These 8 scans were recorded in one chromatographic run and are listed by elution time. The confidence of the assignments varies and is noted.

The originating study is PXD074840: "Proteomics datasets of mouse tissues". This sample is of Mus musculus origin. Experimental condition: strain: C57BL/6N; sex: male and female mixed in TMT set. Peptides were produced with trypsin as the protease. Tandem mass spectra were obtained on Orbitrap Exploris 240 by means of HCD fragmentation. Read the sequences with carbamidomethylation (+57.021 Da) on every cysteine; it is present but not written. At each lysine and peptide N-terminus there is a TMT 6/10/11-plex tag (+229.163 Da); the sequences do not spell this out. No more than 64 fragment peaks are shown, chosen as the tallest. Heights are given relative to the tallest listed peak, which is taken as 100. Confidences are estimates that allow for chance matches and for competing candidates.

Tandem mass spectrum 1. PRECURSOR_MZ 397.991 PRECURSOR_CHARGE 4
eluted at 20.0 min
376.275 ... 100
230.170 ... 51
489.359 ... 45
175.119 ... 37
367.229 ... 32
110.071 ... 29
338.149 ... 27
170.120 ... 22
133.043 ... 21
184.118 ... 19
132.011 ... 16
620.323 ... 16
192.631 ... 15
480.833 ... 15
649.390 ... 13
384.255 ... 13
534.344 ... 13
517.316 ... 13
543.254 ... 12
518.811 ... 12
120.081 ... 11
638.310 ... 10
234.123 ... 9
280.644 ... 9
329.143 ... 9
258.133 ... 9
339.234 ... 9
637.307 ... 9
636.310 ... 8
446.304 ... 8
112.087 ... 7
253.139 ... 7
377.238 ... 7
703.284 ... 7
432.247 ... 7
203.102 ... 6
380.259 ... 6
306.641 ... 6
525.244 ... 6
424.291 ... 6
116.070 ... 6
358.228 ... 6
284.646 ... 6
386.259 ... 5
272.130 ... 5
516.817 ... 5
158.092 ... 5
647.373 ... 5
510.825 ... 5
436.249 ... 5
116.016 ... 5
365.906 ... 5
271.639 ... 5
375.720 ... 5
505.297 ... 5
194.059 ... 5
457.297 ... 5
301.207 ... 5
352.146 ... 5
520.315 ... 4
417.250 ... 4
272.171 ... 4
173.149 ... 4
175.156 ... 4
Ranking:
  AMHEASKK, 0.99
Backbone bonds with an ion: 5 of 7
Peaks accounted for: [(110.071, "Imm-H"), (230.170, "whole tag"), (301.207, "b1"), (376.275, "y1"), (432.247, "b2"), (446.304, "y4++"), (510.825, "y5++")]

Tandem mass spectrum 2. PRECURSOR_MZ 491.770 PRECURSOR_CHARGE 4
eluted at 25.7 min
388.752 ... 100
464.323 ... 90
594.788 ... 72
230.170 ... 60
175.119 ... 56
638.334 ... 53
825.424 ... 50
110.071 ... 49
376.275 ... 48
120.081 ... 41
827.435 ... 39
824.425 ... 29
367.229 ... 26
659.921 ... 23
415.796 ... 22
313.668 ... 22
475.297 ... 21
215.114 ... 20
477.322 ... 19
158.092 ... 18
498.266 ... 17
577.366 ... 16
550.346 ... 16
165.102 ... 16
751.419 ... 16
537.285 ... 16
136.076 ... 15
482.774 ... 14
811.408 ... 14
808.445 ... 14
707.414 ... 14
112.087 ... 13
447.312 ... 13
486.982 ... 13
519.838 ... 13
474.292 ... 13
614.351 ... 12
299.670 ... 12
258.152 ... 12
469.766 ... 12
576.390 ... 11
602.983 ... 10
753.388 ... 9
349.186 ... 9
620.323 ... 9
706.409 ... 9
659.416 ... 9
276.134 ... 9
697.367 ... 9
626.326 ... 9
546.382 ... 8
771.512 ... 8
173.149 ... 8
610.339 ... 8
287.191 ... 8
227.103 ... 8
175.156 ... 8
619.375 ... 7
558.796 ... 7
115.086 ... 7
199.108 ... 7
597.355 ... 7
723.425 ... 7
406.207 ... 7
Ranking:
  REVENSEDPKFR, 0.90
Backbone bonds with an ion: 3 of 11
Peaks accounted for: [(112.087, "Imm-R-NH3"), (120.081, "Imm-F"), (158.092, "y1-NH3"), (175.119, "y1"), (230.170, "whole tag"), (388.752, "y4++"), (537.285, "b7++"), (594.788, "b8++"), (597.355, "b3-NH3")]

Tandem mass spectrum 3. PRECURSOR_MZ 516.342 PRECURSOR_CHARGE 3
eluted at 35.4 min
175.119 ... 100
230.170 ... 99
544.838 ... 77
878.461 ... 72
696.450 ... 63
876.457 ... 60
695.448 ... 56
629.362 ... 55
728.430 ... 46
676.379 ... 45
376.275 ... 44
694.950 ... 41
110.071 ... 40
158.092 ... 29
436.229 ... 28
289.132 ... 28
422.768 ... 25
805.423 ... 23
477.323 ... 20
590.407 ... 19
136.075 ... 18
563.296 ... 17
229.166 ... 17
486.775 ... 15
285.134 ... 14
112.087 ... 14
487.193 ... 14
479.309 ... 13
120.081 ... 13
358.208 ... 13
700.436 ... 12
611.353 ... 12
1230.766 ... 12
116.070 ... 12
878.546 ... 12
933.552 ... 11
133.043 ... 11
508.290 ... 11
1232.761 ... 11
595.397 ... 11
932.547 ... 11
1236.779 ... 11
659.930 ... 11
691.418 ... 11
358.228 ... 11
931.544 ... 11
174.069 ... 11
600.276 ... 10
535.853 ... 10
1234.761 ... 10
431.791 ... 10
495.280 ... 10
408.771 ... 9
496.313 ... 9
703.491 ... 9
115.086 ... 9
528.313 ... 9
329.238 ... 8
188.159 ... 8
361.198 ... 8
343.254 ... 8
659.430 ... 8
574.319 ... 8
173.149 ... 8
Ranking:
  QKEILTK, 0.90
Backbone bonds with an ion: 5 of 6
Peaks accounted for: [(230.170, "whole tag"), (358.228, "b1"), (376.275, "y1"), (422.768, "b3++"), (477.323, "y2"), (479.309, "b4++"), (535.853, "b5++"), (590.407, "y3"), (595.397, "y6++"), (703.491, "y4")]

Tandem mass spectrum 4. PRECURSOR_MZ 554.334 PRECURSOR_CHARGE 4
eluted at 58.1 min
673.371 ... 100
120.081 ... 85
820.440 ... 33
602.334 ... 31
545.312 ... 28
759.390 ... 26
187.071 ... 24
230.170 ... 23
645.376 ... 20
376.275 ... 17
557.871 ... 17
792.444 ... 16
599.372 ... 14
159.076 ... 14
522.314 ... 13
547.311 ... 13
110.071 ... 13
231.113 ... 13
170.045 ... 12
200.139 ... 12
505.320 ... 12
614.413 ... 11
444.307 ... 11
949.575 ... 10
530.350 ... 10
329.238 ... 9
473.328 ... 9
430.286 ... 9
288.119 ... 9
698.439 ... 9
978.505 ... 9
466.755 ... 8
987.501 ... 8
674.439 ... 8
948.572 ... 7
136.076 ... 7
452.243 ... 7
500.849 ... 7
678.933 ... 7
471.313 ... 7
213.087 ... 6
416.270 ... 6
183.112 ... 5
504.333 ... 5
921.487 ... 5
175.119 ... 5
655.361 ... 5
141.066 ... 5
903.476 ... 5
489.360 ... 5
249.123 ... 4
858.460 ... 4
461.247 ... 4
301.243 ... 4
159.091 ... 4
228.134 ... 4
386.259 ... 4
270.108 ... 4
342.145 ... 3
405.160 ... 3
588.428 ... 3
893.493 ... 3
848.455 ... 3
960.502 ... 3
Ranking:
  VSMPDVELNLKGPK, 0.99
Backbone bonds with an ion: 12 of 13
Peaks accounted for: [(230.170, "whole tag"), (301.243, "a1"), (329.238, "b1"), (376.275, "y1"), (416.270, "b2"), (444.307, "y4++"), (473.328, "y2"), (500.849, "y5++"), (530.350, "y3"), (547.311, "b3"), (557.871, "y6++"), (614.413, "y7++"), (678.933, "y8++"), (759.390, "b5"), (858.460, "b6"), (987.501, "b7")]

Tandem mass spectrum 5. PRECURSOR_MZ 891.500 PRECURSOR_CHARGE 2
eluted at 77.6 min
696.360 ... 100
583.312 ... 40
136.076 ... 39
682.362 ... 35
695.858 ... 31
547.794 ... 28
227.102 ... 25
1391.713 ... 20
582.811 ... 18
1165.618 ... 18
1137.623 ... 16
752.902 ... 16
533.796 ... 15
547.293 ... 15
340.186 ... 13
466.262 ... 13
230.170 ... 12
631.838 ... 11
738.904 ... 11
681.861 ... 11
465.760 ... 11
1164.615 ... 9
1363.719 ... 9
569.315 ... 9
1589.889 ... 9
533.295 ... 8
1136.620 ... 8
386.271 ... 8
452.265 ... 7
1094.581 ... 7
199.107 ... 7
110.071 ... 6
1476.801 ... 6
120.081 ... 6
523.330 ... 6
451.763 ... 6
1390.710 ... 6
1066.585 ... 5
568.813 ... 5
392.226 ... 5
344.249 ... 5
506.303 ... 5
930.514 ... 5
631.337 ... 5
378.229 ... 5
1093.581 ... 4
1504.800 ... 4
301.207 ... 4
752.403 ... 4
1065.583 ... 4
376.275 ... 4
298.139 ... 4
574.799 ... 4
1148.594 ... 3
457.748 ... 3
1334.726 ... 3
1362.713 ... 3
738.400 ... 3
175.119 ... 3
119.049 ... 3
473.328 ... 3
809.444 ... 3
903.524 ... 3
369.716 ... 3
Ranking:
  AFPVYLWQPYLR, 0.55
Peaks accounted for: [(120.081, "Imm-F"), (136.076, "Imm-Y"), (175.119, "y1"), (230.170, "whole tag"), (301.207, "b1"), (1334.726, "y10"), (1476.801, "b10-H2O"), (1589.889, "b11-H2O")]

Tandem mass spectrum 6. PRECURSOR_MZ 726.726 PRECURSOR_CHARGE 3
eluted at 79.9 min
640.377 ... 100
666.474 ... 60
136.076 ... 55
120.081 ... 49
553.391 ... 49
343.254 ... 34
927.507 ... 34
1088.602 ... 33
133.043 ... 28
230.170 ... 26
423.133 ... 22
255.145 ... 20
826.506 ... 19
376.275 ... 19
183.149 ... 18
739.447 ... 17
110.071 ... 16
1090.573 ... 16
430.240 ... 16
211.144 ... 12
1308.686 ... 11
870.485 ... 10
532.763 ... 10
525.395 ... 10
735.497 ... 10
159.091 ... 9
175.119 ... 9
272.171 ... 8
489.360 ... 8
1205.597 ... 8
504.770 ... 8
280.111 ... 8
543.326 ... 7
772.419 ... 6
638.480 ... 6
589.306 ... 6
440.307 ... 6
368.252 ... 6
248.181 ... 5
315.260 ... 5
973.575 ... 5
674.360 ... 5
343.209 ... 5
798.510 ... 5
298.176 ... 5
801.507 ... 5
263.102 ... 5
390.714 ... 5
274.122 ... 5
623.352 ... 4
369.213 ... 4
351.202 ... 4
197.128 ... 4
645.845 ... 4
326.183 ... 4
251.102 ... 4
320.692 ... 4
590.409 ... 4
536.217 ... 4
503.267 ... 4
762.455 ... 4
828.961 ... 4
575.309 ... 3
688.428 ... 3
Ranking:
  LPIICFDYGMVPISAPR, 0.99
Backbone bonds with an ion: 16 of 16
Peaks accounted for: [(120.081, "Imm-F"), (133.043, "Imm-C(cam)"), (136.076, "Imm-Y"), (175.119, "y1"), (183.149, "int PI-CO"), (197.128, "int VP"), (211.144, "int PI"), (230.170, "whole tag"), (255.145, "y2-NH3"), (263.102, "int FD"), (272.171, "y2"), (274.122, "int IC"), (298.176, "int PIS"), (315.260, "a1"), (320.692, "y6++"), (326.183, "y3-NH3"), (343.209, "y3"), (343.254, "b1"), (369.213, "int PISA"), (423.133, "int CFD"), (430.240, "y4"), (440.307, "b2"), (525.395, "a3"), (536.217, "int ICFD"), (543.326, "y5"), (553.391, "b3"), (623.352, "y6-NH3"), (638.480, "a4"), (640.377, "y6"), (666.474, "b4"), (739.447, "y7"), (798.510, "a5"), (826.506, "b5"), (870.485, "y8"), (927.507, "y9"), (973.575, "b6"), (1088.602, "b7"), (1090.573, "y10"), (1205.597, "y11"), (1308.686, "b9")]

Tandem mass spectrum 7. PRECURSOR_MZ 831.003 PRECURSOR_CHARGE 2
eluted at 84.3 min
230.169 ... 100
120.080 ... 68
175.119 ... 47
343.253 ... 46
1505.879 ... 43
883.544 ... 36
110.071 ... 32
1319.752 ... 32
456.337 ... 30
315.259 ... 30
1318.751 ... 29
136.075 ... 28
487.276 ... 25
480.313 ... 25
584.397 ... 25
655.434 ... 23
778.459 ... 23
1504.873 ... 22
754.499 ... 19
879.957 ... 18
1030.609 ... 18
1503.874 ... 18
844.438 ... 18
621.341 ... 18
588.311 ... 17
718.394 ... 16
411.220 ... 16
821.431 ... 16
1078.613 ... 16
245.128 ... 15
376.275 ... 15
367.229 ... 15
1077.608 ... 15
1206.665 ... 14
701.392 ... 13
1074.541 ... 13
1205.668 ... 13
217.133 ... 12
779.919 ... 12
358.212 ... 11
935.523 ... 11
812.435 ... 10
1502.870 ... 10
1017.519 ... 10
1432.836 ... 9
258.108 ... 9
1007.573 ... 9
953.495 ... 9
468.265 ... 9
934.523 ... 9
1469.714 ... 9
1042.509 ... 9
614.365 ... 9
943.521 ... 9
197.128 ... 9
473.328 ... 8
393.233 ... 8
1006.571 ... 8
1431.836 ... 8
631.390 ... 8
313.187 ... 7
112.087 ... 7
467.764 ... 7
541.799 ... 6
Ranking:
  ILQAVEFPFLVR, 0.99
Backbone bonds with an ion: 8 of 11
Peaks accounted for: [(112.087, "Imm-R-NH3"), (120.080, "Imm-F"), (175.119, "y1"), (230.169, "whole tag"), (313.187, "int LQA"), (315.259, "a1"), (343.253, "b1"), (358.212, "int PFL"), (456.337, "b2"), (584.397, "b3"), (614.365, "y5-NH3"), (631.390, "y5"), (655.434, "b4"), (754.499, "b5"), (778.459, "y6"), (883.544, "b6"), (1006.571, "y8"), (1007.573, "y8 M+1"), (1030.609, "b7"), (1077.608, "y9"), (1078.613, "y9 M+1"), (1205.668, "y10"), (1206.665, "y10 M+1"), (1318.751, "y11"), (1319.752, "y11 M+1")]
Looks chimeric with: EQPLDEEMKEAFQNAYLELGGLGER, charge 4, m/z 831.93; its peaks: y6 588.311, y7 701.392, b5 812.435, y9 943.521

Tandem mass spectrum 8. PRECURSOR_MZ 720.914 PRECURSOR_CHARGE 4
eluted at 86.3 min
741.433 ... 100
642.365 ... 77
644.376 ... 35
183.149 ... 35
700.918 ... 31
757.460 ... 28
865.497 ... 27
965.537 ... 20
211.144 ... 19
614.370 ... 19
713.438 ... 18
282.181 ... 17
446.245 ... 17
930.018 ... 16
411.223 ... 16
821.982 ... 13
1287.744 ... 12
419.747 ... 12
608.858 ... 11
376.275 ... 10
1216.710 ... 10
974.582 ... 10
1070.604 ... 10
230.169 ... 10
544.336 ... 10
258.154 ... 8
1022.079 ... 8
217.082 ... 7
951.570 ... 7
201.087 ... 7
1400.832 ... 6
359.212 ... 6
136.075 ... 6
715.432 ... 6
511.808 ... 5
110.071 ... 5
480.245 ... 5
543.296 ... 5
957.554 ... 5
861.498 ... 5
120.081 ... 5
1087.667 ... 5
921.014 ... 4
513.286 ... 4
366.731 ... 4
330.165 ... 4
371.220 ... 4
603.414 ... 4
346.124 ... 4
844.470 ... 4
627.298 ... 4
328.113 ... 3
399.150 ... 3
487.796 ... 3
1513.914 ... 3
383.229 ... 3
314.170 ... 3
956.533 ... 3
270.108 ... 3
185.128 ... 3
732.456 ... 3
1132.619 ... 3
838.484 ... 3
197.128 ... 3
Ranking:
  ESPVVPLAESELLAEILEEARK, 0.99
Backbone bonds with an ion: 20 of 21
Peaks accounted for: [(183.149, "int PL-CO"), (185.128, "int LA"), (197.128, "int PV"), (201.087, "int AE"), (211.144, "int PL"), (217.082, "int ES"), (230.169, "whole tag"), (282.181, "int PLA"), (314.170, "int LAE"), (328.113, "int ESE-H2O"), (330.165, "int SEL"), (346.124, "int ESE"), (359.212, "b1"), (366.731, "y4++"), (376.275, "y1"), (383.229, "int SPVV"), (411.223, "int PLAE"), (446.245, "b2"), (487.796, "y6++"), (543.296, "b3"), (544.336, "y7++"), (603.414, "y3"), (608.858, "y8++"), (614.370, "a4"), (627.298, "int PLAESE"), (642.365, "b4"), (644.376, "y9++"), (700.918, "y10++"), (713.438, "a5"), (715.432, "y4-NH3"), (732.456, "y4"), (741.433, "b5"), (757.460, "y11++"), (821.982, "y12++"), (838.484, "b6"), (844.470, "y5-NH3"), (861.498, "y5"), (865.497, "y13++"), (921.014, "y14-H2O++"), (930.018, "y14++"), (951.570, "b7"), (956.533, "y15-H2O++"), (957.554, "y6-NH3"), (965.537, "y15++"), (974.582, "y6"), (1022.079, "y16++"), (1070.604, "y17++"), (1087.667, "y7"), (1216.710, "y8"), (1287.744, "y9"), (1400.832, "y10"), (1513.914, "y11")]